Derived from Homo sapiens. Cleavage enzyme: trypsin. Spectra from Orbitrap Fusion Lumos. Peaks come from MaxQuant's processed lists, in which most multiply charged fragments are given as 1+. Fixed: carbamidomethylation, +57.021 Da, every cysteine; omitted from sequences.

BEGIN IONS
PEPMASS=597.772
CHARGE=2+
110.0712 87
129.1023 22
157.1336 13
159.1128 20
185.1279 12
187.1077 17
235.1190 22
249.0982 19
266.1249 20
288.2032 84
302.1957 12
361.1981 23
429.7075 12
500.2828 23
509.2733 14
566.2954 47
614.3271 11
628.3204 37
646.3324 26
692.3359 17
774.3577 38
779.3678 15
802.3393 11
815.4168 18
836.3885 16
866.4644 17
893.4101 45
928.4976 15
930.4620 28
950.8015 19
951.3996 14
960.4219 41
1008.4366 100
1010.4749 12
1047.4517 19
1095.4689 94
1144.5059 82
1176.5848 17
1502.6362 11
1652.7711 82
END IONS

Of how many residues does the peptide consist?
Peptide length = 12 residues.

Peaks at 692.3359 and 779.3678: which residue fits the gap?
The residue matching the gap of 87.0319 is serine (S), residue mass 87.0320.

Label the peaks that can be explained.
m/z 302.1957: y2 +FK(+8)
m/z 692.3359: y6
m/z 779.3678: y7 +S
m/z 836.3885: y8 +G
m/z 893.4101: y9 +G
m/z 1008.4366: y10 +D
m/z 1095.4689: y11 +S
m/z 187.1077: b2 +VS
m/z 159.1128: a2

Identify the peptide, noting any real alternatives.
VSDGGSSSTDFK(+8)
Certainty: 99%
Also possible: none